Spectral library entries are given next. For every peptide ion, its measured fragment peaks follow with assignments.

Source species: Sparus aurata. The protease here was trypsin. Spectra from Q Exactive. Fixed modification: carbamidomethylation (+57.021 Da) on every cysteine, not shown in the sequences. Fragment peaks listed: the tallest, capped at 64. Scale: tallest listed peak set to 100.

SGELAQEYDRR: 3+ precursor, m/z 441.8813
92.65 35
101.07 16 imm. Q
102.06 82 imm. E
104.05 44
110.07 41
112.09 23 imm. R-NH3
117.07 52 a2
120.08 25
129.07 24
129.10 100
130.09 56
136.08 60 imm. Y
141.10 21
143.12 22
145.06 75 b2
147.11 71
157.13 17
158.09 13 y1-NH3
159.08 18
171.11 21
173.13 24
175.12 75 y1
180.10 23
183.08 14
187.07 22
191.08 16
197.13 27
199.11 16
200.10 12
201.09 18
201.12 14
212.10 14
215.14 25
228.13 13
235.08 14
240.13 16
243.13 13
272.17 28
274.10 23 b3
331.22 67 y2
349.19 13
358.71 14
371.19 12 internal-GELA
390.70 35
421.20 16
425.19 20 y6-NH3^2
469.23 58 y7^2
525.77 45 y8^2
534.25 12
549.27 34
565.27 21
581.28 19 y9-H2O^2
588.31 13
590.29 57 y9^2
591.27 22
605.29 14
618.80 40 y10^2
648.34 17
682.34 13
682.39 15
683.34 29
721.33 21 y5-NH3
849.38 15 y6-NH3
864.39 13
Match confidence: 0.99

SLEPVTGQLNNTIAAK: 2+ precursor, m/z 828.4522
119.20 12
124.50 13
144.33 13
147.11 16 y1
153.17 14
166.65 15
169.13 68 internal-PV-CO
173.13 100 a2
181.83 14
188.77 14
197.13 27 internal-PV
201.12 61 b2
280.16 15 internal-PVT-H2O
289.19 31 y3
298.17 19 internal-PVT
330.16 18 b3
344.95 16
509.21 17
565.81 23 y11^2
663.87 28 y13^2
695.23 18
731.40 19 y7
844.49 37 y8
861.75 17
1029.57 45 y10
1130.61 81 y11
1175.94 17
1326.73 43 y13
1452.30 20
Match confidence: 0.99